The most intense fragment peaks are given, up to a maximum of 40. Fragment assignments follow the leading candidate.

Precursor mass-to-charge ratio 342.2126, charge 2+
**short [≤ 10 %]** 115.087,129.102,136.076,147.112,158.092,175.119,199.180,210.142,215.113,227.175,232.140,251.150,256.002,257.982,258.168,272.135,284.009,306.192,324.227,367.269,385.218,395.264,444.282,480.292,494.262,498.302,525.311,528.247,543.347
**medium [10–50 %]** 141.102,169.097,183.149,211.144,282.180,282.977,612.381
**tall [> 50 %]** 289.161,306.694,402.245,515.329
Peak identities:
175.119  y1+
232.140  y2+
289.161  y3+
402.245  y4+
515.329  y5+
258.168  y5++
612.381  y6+
306.694  y6++
169.097  b2+
282.180  b3+
395.264  b4+
158.092  y1-NH3+
215.113  y2-NH3+
272.135  y3-NH3+
385.218  y4-NH3+
498.302  y5-NH3+
141.102  a2+
367.269  a4+
183.149  internal PL-CO
199.180  internal LI-CO
211.144  internal PL
227.175  internal LI
324.227  internal PLI
Possible sequences:
  APLIGGR | 0.98
Calculated monoisotopic mass: 682.4126 Da | Precursor mass error: -2.9 ppm | Bond coverage: 6 of 6 | Order not fixed by the main ion series: none

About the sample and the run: Derived from Homo sapiens. Proteolytic enzyme: trypsin. Precursor fragmentation: HCD.